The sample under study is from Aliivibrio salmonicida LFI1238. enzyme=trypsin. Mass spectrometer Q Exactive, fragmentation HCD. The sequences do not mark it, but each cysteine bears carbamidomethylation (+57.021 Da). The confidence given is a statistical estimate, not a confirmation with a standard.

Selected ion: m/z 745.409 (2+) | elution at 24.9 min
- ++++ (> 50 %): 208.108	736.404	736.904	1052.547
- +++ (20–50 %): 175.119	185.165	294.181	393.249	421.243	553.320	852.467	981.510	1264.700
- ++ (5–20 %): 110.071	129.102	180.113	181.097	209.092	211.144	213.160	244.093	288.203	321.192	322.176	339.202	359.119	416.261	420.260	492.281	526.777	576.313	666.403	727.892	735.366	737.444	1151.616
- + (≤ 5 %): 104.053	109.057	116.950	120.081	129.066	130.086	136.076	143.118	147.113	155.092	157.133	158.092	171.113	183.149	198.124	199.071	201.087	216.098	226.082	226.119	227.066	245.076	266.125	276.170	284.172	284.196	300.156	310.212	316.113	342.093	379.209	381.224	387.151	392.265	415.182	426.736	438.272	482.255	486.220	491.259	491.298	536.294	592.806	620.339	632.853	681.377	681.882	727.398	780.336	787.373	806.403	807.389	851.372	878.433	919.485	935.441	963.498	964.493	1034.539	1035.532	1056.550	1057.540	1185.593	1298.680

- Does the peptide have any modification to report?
  No modification to report.

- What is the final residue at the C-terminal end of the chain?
  That is arginine (R).

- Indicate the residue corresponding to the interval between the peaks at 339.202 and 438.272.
  It works out to 99.070, which fits valine (V) (residue mass 99.068).

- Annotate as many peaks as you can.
  y1 = 175.12, y2 = 288.20, y3 = 416.26, y4 = 553.32, y5 = 666.40, y6 = 737.44, y7 = 852.47, y7²⁺ = 426.74, y8 = 981.51, y8²⁺ = 491.26, y9 = 1052.55, y9²⁺ = 526.78, y10 = 1151.62, y10²⁺ = 576.31, y11 = 1264.70, y11²⁺ = 632.85, y12²⁺ = 681.38, b2 = 226.12, b3 = 339.20, b4 = 438.27, y1-NH3 = 158.09, y4-NH3 = 536.29, y8-H2O = 963.50, y8-H2O²⁺ = 482.26, y9-H2O = 1034.54, b2-H2O = 208.11, b2-NH3 = 209.09, b3-H2O = 321.19, b3-NH3 = 322.18, b4-H2O = 420.26, b4-NH3 = 421.24, b5-H2O = 491.30, b5-NH3 = 492.28, b6-H2O = 620.34, b7-H2O = 735.37, b8-H2O = 806.40, b8-NH3 = 807.39, b9-H2O = 919.49, b10-H2O = 1056.55, b11-NH3 = 1185.59, b11-H2O²⁺ = 592.81, b12-NH3 = 1298.68, a2 = 198.12, precursor-H2O²⁺ = 736.40, internal VA-CO = 143.12, internal VA = 171.11, internal PL-CO = 183.15, internal LV-CO = 185.17, internal AE = 201.09, internal PL = 211.14, internal LV = 213.16, internal ED-H2O = 227.07, internal ED = 245.08, internal HQ = 266.13, internal LVA = 284.20, internal VAE = 300.16, internal PLV = 310.21, internal AED = 316.11, internal IHQ = 379.21, internal AEDA = 387.15, internal VAED = 415.18, immonium H = 110.07, y12²⁺ iso1 = 681.88, precursor-H2O²⁺ iso1 = 736.90

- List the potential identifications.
  QPLVAEDAIHQIR
Posterior probability: 0.99

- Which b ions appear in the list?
  b2, b3 and b4.

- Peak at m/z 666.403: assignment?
  m/z: 666.403 | Ion: y5 | Description: the last 5 residues (IHQIR), charge 1+

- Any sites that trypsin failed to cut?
  No missed sites.